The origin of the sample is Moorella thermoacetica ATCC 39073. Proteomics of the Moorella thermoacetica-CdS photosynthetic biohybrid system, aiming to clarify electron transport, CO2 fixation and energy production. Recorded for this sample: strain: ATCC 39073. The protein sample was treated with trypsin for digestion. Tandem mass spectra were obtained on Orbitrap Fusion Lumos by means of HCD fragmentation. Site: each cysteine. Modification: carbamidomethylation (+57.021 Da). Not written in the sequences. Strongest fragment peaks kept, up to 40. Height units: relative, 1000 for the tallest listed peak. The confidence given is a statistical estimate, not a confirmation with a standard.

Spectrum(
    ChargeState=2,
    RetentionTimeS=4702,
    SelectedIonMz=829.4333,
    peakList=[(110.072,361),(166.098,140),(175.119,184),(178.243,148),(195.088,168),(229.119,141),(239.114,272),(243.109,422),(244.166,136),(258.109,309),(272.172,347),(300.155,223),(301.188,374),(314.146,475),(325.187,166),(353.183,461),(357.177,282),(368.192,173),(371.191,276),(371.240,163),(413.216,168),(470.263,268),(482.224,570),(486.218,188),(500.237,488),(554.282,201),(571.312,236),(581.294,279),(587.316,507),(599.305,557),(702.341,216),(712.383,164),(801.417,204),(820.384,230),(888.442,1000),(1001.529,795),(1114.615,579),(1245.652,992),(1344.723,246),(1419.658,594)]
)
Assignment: GGQAVMLISVDSEVPR
Reliability: very strong, 99%
Competing matches: none close
Modifications: none | Elemental formula: C70H120N20O24S | Error: +0.9 ppm | Explained intensity: 47% | Measured neutral mass: 1656.852 Da | Order not shown by the fragments: G1-Q3, S12-E13
Interpreted peaks:
- y1, 175.119
- y2, 272.172
- y3, 371.240
- y5, 587.316
- y6, 702.341
- y7, 801.417
- y8, 888.442
- y9, 1001.529
- y10, 1114.615
- y11, 1245.652
- y12, 1344.723
- b3, 243.109
- b4, 314.146
- b5, 413.216
- internal EV, 229.119